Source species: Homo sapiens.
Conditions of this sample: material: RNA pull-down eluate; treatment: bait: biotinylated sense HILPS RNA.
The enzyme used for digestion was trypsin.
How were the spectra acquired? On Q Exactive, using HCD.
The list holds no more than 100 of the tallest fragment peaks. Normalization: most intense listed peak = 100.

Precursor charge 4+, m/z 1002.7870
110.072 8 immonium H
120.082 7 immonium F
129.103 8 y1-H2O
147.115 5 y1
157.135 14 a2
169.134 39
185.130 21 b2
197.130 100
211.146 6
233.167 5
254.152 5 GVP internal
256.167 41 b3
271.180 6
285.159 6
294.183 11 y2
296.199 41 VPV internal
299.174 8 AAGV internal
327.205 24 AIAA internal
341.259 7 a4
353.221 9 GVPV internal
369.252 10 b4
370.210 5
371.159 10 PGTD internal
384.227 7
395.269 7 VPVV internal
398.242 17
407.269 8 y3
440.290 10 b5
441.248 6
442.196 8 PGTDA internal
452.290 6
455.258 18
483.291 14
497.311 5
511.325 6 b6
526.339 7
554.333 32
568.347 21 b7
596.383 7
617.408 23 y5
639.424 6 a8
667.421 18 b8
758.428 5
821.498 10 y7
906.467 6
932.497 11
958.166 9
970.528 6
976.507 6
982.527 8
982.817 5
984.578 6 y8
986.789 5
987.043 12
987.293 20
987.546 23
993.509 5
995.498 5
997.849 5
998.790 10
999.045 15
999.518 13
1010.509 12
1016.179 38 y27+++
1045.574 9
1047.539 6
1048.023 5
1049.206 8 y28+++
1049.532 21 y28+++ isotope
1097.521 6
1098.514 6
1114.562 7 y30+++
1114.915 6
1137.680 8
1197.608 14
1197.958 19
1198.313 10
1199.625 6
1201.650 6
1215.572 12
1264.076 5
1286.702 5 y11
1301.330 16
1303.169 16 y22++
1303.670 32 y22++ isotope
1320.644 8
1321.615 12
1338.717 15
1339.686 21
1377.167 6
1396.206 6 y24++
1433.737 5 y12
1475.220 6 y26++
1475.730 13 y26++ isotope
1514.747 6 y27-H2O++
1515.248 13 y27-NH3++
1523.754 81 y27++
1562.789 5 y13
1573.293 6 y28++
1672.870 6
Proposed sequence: AIAIAAGVPVVPGTDAPITSLH(cam)EAHEFSNTYGFPIIFK, 0.25 / AIAIAAGVPVVPGTDAPITSLHEAH(cam)EFSNTYGFPIIFK, 0.25 / AIAIAAGVPVVPGTDAPITSLHE(cam)AHEFSNTYGFPIIFK, 0.15
Positional isomers that this scan does not fully resolve.
Measured neutral mass: 4007.119 Da